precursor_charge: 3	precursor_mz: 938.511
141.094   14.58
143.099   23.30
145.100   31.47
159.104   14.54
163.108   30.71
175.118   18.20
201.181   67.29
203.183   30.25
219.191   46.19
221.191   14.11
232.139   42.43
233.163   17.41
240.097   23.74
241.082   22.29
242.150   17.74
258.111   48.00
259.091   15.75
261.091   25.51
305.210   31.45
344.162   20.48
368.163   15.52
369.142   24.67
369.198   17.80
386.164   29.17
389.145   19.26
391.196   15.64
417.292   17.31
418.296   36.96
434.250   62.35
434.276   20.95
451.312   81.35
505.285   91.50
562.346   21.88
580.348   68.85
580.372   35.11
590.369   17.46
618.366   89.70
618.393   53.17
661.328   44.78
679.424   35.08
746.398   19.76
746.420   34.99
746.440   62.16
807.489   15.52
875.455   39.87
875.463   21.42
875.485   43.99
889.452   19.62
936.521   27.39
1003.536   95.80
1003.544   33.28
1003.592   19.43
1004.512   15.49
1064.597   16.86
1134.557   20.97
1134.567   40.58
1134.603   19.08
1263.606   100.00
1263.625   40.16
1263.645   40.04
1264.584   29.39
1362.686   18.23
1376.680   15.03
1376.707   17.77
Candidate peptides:
- [iTRAQ8plex]-EAIQEQMEIFLLQEQVEK[iTRAQ8plex] - 0.99
Formula: C111[13C]14H205N29[15N]2O39S | Monoisotopic mass: 2812.5142 Da | Cleavages seen: 15 of 17 | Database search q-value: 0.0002 | Measured neutral mass: 2812.511 Da
Matched peaks: intact tag = 305.21, int. QEQ = 386.16, b1 = 434.25, y1 = 451.31, b2 = 505.29, y2-18 = 562.35, y2 = 580.37, b3 = 618.37, y3 = 679.42, b4 = 746.44, y4 = 807.49, b5 = 875.49, y5 = 936.52, b6 = 1003.54, y6 = 1064.60, b7 = 1134.57, b8 = 1263.63, b9 = 1376.71

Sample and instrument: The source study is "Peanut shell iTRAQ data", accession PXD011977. The origin of the sample is Arachis hypogaea. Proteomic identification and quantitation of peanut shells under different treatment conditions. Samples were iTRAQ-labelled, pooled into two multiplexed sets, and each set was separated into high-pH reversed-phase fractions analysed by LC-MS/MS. Experimental condition: run type: fraction series; material: shell; extract: high-pH reversed-phase peptide fraction; itraq channels: mixed treatment conditions. enzyme=trypsin. Tandem mass spectra were obtained on TripleTOF 5600.